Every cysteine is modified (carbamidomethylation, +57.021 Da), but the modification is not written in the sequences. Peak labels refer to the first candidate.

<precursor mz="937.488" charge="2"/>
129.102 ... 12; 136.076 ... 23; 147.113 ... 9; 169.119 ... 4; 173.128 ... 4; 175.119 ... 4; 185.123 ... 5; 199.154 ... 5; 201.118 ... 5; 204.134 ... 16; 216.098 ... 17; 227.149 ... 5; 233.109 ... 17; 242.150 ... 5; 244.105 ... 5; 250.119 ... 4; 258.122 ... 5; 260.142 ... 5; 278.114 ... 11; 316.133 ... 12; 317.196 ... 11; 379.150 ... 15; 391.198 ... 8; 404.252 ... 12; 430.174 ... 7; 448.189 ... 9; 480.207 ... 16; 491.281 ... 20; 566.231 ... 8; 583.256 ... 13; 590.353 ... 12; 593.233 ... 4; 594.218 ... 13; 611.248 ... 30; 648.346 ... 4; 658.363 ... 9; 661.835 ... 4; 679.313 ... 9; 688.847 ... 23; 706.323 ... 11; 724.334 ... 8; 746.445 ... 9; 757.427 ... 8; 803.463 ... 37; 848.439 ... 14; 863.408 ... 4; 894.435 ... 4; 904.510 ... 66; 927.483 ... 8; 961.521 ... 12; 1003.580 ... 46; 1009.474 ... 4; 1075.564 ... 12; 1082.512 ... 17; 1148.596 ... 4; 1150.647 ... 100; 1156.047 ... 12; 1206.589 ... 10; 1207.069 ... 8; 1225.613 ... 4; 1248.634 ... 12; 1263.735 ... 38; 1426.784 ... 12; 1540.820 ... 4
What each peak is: 1150.65 y12, 904.51 y10, 1003.58 y11, 1263.74 y13, 803.46 y9, 611.25 b5, 136.08 imm. Y, 491.28 y5, 216.10 internal TN, 480.21 internal TTNY, 204.13 y2, 583.26 a5, 594.22 b5-17, 590.35 y6, 1426.78 y14, 316.13 b3-18, 404.25 y4, 129.10 y1-18, 278.11 internal NY, 706.32 b6-18, 147.11 y1, 746.45 y8, 448.19 b4, 724.33 b6, 391.20 internal NYI, 430.17 b4-18, 250.12 internal NY-28, 1540.82 y15, 593.23 b5-18
Proposed peptides:
1. MTTNYIFVTGGVVSSLGK (confidence 0.99)
Modified residues: none; Chemical formula: C84H136N20O26S; Explained intensity: 67%; Bond coverage: 13 of 17; From protein: CTP synthase (pyrG, P0A7E7); Location: 1-18; Species: Escherichia coli; Neutral mass: 1872.961 Da; Residues the ladder does not order: M1-T3, G11-V12, S15-L16

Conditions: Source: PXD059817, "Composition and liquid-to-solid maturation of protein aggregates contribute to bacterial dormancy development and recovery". Derived from Escherichia coli. The sample: material: cells; extract: insoluble protein aggregates (detergent-washed pellet). Digestion enzyme: trypsin. Instrument of acquisition: Q Exactive HF.